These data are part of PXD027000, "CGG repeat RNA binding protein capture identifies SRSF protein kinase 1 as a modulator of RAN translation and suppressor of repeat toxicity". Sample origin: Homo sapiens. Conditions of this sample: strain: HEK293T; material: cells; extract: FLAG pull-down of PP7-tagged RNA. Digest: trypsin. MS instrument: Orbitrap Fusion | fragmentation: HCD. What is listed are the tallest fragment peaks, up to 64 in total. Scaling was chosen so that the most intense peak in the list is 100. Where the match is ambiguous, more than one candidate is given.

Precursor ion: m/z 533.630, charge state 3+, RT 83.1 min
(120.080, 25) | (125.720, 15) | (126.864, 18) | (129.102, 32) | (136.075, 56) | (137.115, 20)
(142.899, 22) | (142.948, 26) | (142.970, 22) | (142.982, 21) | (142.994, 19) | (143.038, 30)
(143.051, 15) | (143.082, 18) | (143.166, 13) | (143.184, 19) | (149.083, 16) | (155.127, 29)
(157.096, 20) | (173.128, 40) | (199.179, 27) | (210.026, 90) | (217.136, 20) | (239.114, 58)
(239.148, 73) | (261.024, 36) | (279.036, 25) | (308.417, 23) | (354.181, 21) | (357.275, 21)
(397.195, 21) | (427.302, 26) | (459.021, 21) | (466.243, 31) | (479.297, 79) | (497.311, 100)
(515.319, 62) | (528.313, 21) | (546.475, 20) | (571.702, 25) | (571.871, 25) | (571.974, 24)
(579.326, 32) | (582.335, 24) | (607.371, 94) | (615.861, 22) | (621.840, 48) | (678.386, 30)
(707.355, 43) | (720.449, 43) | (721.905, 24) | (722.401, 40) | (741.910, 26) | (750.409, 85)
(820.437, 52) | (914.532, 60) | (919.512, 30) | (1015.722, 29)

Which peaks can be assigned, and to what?
| m/z | ion |
|---|---|
| 155.127 | y1 |
| 607.371 | y7 |
| 720.449 | y8 |
| 914.532 | y10 |
| 621.840 | y13²⁺ |
| 678.386 | y14²⁺ |
| 721.905 | y15²⁺ |
| 750.409 | y16²⁺ |
| 157.096 | b2 |
| 137.115 | y1-H2O |
| 129.102 | a2 |
| 354.181 | int. PAGGA |
| 722.401 | y15²⁺ iso1 |

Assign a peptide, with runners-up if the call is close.
VGSLDNVGHLPAGGAVK(+8.01) (prob. 99%)

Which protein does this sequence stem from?
Microtubule-associated protein 4 (MAP4, P27816), residues 1071 to 1087.